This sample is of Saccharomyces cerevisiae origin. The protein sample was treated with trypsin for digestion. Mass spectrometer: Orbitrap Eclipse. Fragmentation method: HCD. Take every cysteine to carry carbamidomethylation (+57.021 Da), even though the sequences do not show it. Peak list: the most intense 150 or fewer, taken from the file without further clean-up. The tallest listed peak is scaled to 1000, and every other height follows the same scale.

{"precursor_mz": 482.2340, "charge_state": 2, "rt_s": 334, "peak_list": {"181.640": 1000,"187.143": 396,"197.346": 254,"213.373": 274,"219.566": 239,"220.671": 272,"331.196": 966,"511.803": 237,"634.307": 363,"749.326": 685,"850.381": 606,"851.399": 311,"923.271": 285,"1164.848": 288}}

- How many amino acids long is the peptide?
  9 residues.

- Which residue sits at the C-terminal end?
  K, that is, lysine.

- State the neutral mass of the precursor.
  With 1.00728 as the proton mass, (m/z − 1.00728) × 2 = 962.453 Da.

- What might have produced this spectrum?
  1) LTDTSDPSK | confident

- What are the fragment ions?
  * 187.143 = a2
* 331.196 = y3
* 634.307 = y6
* 749.326 = y7
* 850.381 = y8

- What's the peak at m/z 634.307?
  The peak at m/z 634.307 is assigned to y6, which represents the last 6 residues (TSDPSK), charge 1+.

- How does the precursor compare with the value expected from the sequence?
  Since the calculated m/z is 482.2351, the error works out to -2.3 ppm.

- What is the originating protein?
  Uncharacterized protein YGL108C (YGL108C, P53139), residues 68 to 76.

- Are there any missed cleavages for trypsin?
  None present.